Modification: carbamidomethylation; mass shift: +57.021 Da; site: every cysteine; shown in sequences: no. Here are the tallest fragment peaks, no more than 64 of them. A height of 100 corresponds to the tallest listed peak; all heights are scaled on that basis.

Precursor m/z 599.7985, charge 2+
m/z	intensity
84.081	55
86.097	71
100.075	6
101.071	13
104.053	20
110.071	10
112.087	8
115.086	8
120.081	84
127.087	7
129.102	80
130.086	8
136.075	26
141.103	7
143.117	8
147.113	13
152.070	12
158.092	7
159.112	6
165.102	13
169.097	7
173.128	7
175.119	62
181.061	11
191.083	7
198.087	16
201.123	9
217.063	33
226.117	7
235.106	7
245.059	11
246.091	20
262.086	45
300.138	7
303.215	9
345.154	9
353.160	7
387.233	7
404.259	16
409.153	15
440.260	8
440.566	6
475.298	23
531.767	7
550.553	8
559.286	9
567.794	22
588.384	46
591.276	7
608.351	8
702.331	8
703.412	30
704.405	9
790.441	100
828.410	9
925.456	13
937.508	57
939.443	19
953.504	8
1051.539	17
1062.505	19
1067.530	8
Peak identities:
y1	175.119
y2	303.215
y3	404.259
y4	475.298
y5	588.384
y6	703.412
y7	790.441
y8	937.508
y9	1051.539
b2	262.086
b3	409.153
y1-NH3	158.092
y3-NH3	387.233
b2-CH4SO	198.087
b2-NH3	245.059
b3-CH4SO	345.154
parent-CH4SO++	567.794
parent-NH3++	591.276
internal-FS	235.106
imm. K-NH3	84.081
imm. L/I	86.097
imm. M	104.053
imm. R-NH3	112.087
imm. F	120.081
Match: M(ox)NFSDLATKR
Probability correct: 99%
Calculated monoisotopic mass: 1197.5812 Da | Explained intensity: 61% | Cleavages seen: 9 of 9 | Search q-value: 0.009 | From protein: Nitroreductase family protein (HMP0721_2220, E6MJN5) | Residues: 6-15 | Taxon: Pseudoramibacter alactolyticus | Precursor neutral mass: 1197.582 Da | Specificity: one end was not made by the enzyme | Order not fixed by the main ion series: none

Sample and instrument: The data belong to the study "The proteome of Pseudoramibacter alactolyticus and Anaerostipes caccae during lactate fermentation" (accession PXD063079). The study covers Anaerostipes caccae and Pseudoramibacter alactolyticus. Sample details: material: cells; time: mid-exponential phase. Digestion protease: trypsin. These are HCD spectra acquired on Q Exactive.